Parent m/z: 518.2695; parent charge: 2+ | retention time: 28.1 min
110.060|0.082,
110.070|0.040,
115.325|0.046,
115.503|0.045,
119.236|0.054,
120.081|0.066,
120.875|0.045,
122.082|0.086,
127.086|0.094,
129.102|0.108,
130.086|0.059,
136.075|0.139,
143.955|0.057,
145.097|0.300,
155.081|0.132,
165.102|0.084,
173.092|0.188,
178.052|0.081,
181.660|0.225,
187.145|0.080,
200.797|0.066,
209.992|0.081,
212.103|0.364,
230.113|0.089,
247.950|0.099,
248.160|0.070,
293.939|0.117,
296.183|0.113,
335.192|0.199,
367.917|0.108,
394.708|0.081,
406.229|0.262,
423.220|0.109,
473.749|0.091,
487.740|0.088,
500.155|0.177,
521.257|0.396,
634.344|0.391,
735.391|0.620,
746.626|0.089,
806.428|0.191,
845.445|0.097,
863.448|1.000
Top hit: ATGATIDASTK (0.99)
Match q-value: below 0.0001; Protein match: Transcriptional regulator ClgR (clgR, P9WMH7); Measured neutral mass: 1034.524 Da; Order taken from the database: A1-T2, T10-K11
Ions assigned:
110.060|0.082 = ?,
110.070|0.040 = ?,
115.325|0.046 = ?,
115.503|0.045 = ?,
119.236|0.054 = ?,
120.081|0.066 = ?,
120.875|0.045 = ?,
122.082|0.086 = ?,
127.086|0.094 = ?,
129.102|0.108 = y1-H2O,
130.086|0.059 = y1-NH3,
136.075|0.139 = ?,
143.955|0.057 = ?,
145.097|0.300 = a2,
155.081|0.132 = b2-H2O,
165.102|0.084 = ?,
173.092|0.188 = b2,
178.052|0.081 = ?,
181.660|0.225 = ?,
187.145|0.080 = ?,
200.797|0.066 = ?,
209.992|0.081 = ?,
212.103|0.364 = b3-H2O,
230.113|0.089 = b3,
247.950|0.099 = ?,
248.160|0.070 = y2,
293.939|0.117 = ?,
296.183|0.113 = ?,
335.192|0.199 = y3,
367.917|0.108 = ?,
394.708|0.081 = y8-H2O^2+,
406.229|0.262 = y4,
423.220|0.109 = y9-H2O^2+,
473.749|0.091 = y10-H2O^2+,
487.740|0.088 = ?,
500.155|0.177 = ?,
521.257|0.396 = y5,
634.344|0.391 = y6,
735.391|0.620 = y7,
746.626|0.089 = ?,
806.428|0.191 = y8,
845.445|0.097 = y9-H2O,
863.448|1.000 = y9

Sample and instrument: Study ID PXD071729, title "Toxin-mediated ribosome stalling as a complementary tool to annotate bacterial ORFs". Sample: Mycobacterium tuberculosis H37Rv. Digest: trypsin. Analysis was carried out on Orbitrap Eclipse.